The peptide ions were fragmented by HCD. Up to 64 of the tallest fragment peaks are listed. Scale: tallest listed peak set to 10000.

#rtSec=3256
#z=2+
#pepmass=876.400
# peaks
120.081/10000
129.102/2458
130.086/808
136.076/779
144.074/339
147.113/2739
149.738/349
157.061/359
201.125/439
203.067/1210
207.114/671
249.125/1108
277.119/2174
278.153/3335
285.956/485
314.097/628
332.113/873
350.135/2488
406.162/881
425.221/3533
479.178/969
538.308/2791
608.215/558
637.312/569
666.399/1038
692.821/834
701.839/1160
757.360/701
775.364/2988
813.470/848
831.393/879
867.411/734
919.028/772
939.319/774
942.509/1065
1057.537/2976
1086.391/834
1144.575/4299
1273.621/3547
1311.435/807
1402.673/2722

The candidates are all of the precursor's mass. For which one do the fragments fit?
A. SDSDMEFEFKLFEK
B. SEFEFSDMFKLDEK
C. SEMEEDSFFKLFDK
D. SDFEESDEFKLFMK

Candidate D. b and y ions matched to peaks: 3 for A, 1 for B, 1 for C and 20 for D.

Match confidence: 99%
Matched peaks: 147.11 (y1), 278.15 (y2), 425.22 (y3), 538.31 (y4), 666.40 (y5), 813.47 (y6), 942.51 (y7), 1057.54 (y8), 1144.58 (y9), 1273.62 (y10), 637.31 (y10²⁺), 1402.67 (y11), 701.84 (y11²⁺), 775.36 (y12²⁺), 203.07 (b2), 350.14 (b3), 479.18 (b4), 608.22 (b5), 939.32 (b8), 1086.39 (b9), 129.10 (y1-H2O), 130.09 (y1-NH3), 692.82 (y11-H2O²⁺), 249.13 (int(FE-CO)), 277.12 (int(FE)), 406.16 (int(FEE)), 120.08 (immonium F)